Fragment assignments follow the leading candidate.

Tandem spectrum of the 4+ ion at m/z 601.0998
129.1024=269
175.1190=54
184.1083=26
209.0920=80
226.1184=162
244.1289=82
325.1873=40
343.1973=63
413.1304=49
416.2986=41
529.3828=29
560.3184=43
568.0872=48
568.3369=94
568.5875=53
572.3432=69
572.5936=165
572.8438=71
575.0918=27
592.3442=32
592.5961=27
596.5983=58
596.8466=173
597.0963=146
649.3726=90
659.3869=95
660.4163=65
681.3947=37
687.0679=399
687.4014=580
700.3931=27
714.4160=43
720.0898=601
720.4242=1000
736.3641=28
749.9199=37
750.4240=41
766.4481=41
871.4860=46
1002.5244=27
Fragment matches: 175.1190 y1, 416.2986 y3, 529.3828 y4, 660.4163 y5, 649.3726 y16^3+, 687.0679 y17^3+, 720.0898 y18^3+, 572.3432 y19^4+, 244.1289 b2, 343.1973 b3, 871.4860 b15^2+, 226.1184 b2-18, 325.1873 b3-18, 596.5983 p-18^4+, 596.8466 p-17^4+, 572.5936 y19^4+ 13C, 572.8438 y19^4+ 13C2, 597.0963 p-17^4+ 13C, 687.4014 y17^3+ 13C, 720.4242 y18^3+ 13C
Leading candidate: DKVLIRIMVSRSEVDMLKIR
Confidence in the match: good, 90%
Alternative assignments: nothing close
Theoretical neutral mass: 2400.3709 Da | Intensity explained: 78% | Precursor neutral mass: 2400.370 Da | Order not shown by the fragments: I5-D15, K18-I19

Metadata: The sample analysed here came from Homo sapiens. For digestion, trypsin was used. Which fragmentation method? HCD.